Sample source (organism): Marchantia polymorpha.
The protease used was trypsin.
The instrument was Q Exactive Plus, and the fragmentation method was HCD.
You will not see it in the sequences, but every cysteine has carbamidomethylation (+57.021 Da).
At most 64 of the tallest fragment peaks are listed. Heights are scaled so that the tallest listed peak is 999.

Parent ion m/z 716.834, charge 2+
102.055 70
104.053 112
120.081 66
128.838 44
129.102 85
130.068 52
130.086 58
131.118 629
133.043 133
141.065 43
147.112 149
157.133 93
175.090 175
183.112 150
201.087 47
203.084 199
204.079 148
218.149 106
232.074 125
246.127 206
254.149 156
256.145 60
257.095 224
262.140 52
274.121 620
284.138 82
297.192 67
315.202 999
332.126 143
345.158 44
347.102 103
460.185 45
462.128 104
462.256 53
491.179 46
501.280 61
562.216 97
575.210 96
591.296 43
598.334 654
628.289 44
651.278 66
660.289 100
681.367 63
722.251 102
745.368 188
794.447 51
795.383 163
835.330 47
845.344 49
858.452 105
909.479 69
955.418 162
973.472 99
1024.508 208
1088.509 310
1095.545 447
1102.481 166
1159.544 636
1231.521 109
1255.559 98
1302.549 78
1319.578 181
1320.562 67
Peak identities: 147.112 -> y1 +K, 218.149 -> y2 +A, 315.202 -> y3 +P, 501.280 -> y4 +W, 598.334 -> y5 +P, 745.368 -> y6 +M[+15.9949], 858.452 -> y7 +L, 973.472 -> y8 +D, 1088.509 -> y9 +D, 1159.544 -> y10 +A, 1319.578 -> y11 +C, 660.289 -> y11^2, 274.121 -> b2 +IC, 345.158 -> b3 +A, 460.185 -> b4 +D, 575.210 -> b5 +D, 835.330 -> b7 +LM[+15.9949], 129.102 -> y1-H2O, 130.086 -> y1-NH3, 297.192 -> y3-H2O, 681.367 -> y6-CH4SO, 909.479 -> y8-CH4SO, 1024.508 -> y9-CH4SO, 1095.545 -> y10-CH4SO, 1302.549 -> y11-NH3, 628.289 -> y11-CH4SO^2, 246.127 -> a2, 204.079 -> int CA-CO, 232.074 -> int CA, 256.145 -> int PW-CO, 284.138 -> int PW, 347.102 -> int CAD, 462.128 -> int CADD, 491.179 -> int DDLM[+15.9949], 104.053 -> imm M, 133.043 -> imm C(cam)
Plausible peptides:
1) ICADDLM[+15.9949]PWPAK, 0.99
Molecular formula: C63H97N15O19S2
Intensity explained: 66%
Backbone bonds with an ion: 11 of 11
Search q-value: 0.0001
Protein match: UTP--glucose-1-phosphate uridylyltransferase (AXG93_267s1180, A0A176VMI2)
Observed mass: 1431.653 Da
Residues the ladder does not order: none
Probably co-isolated: MAEFCGFETVDK, charge 2, m/z 717.31; its peaks: 203.084 -> b2, 262.140 -> y2, 332.126 -> b3, 462.256 -> y4, 591.296 -> y5, 795.383 -> y7, 955.418 -> y8, 1102.481 -> y9, 1231.521 -> y10